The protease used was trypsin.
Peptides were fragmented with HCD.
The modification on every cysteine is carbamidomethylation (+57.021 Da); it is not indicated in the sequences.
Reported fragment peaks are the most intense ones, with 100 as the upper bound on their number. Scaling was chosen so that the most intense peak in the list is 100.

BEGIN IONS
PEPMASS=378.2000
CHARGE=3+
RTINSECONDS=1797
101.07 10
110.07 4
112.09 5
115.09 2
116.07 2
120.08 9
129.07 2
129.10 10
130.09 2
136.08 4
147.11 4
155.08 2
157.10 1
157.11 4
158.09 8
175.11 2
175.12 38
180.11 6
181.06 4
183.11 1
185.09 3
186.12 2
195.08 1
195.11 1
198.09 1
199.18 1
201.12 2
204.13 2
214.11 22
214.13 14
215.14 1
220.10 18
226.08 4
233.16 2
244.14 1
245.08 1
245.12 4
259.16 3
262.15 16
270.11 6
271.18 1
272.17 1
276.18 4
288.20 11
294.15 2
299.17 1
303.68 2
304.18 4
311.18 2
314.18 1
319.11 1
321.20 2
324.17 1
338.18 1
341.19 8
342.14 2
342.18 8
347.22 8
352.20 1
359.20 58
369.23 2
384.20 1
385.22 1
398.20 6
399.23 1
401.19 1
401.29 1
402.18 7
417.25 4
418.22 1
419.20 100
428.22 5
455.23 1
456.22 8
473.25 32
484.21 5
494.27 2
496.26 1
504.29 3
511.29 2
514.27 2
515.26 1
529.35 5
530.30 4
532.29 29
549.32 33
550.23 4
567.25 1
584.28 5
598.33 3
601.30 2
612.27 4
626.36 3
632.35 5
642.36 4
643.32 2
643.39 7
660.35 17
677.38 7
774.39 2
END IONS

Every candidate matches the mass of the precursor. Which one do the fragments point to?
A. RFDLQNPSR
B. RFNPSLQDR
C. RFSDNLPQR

A (RFDLQNPSR).

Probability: 99%
Explained peaks:
175.12  y1
262.15  y2
359.20  y3
180.11  y3(2+)
473.25  y4
601.30  y5
304.18  b2
419.20  b3
532.29  b4
660.35  b5
774.39  b6
157.11  y1-18
158.09  y1-17
245.12  y2-17
341.19  y3-18
342.18  y3-17
455.23  y4-18
456.22  y4-17
584.28  y5-17
401.19  b3-18
402.18  b3-17
515.26  b4-17
643.32  b5-17
276.18  a2
504.29  a4
632.35  a5
157.10  internal PS-28
185.09  internal PS
101.07  imm Q
112.09  imm R-17
120.08  imm F